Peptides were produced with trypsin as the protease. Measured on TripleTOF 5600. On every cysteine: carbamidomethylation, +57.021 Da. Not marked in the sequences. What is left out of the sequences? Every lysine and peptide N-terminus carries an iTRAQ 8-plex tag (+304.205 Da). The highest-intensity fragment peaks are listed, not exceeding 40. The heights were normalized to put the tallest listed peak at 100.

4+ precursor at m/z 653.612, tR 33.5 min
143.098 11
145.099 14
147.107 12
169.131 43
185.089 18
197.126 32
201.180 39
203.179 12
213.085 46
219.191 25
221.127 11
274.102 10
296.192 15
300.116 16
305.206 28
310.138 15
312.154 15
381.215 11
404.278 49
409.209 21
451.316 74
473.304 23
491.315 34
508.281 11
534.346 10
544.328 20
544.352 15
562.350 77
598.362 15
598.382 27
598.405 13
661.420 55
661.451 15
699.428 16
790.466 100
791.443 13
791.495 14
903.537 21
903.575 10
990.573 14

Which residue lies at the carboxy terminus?
Lysine, K.

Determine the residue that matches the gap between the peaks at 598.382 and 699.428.
With a residue mass of 101.048, threonine (T) matches the gap of 101.046.

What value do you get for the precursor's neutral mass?
2610.419 Da [(m/z − 1.00728) × 4].

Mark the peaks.
451.32 y1 +K | 598.38 y2 +F | 699.43 y3 +T | 404.28 b1 +V | 491.32 b2 +S | 562.35 b3 +A | 661.42 b4 +V | 790.47 b5 +E | 903.54 b6 +I | 990.57 b7 +S | 473.30 b2-H2O | 534.35 a3 | 197.13 PV internal | 213.09 PD internal | 274.10 SGE internal | 300.12 SPD internal | 310.14 PDP internal | 312.15 DPV internal | 409.21 PDPV internal

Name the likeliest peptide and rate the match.
VSAVEISPDPVVSGEAATFK
Match confidence: 99%

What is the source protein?
MD-2-related lipid-recognition domain-containing protein (Ahy_A03g015757, A0A445E1E3), residues 41 to 60.